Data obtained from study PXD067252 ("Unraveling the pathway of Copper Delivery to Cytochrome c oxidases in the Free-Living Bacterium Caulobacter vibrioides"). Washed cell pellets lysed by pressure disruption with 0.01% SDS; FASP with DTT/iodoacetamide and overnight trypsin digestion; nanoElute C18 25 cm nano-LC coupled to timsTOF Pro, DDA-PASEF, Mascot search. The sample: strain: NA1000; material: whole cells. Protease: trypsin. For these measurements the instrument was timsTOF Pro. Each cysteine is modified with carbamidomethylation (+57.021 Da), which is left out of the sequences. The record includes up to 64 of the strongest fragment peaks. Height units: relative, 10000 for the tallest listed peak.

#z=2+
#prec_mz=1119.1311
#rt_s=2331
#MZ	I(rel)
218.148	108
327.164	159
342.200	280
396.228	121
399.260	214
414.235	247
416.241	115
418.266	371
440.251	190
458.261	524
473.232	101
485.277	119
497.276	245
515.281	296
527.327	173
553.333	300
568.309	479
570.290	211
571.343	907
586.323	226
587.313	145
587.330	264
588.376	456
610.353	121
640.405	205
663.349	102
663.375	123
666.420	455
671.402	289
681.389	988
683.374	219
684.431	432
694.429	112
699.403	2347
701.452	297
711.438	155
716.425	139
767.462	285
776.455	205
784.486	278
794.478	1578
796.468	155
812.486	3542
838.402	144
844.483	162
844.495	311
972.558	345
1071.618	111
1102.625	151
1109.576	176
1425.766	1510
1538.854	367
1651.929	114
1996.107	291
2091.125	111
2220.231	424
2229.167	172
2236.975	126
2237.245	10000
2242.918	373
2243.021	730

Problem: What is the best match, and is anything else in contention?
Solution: LQTATALLPQEVQQQGLTVAK 99%

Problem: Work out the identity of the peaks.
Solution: y2 (218.15), y4 (418.27), y6 (588.38), y7 (716.43), y8 (844.48), y9 (972.56), y10 (1071.62), y13 (1425.77), y14 (1538.85), y15 (1651.93), y19 (1996.11), b4 (414.24), b5 (515.28), b6 (586.32), b7 (699.40), b8 (812.49), b20 (2091.13), y6-NH3 (571.34), b4-H2O (396.23), b5-H2O (497.28), b6-H2O (568.31), b7-H2O (681.39), b8-H2O (794.48), p (2237.25), int TALL (399.26)

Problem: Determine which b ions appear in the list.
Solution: b4, b5, b6, b7, b8 and b20.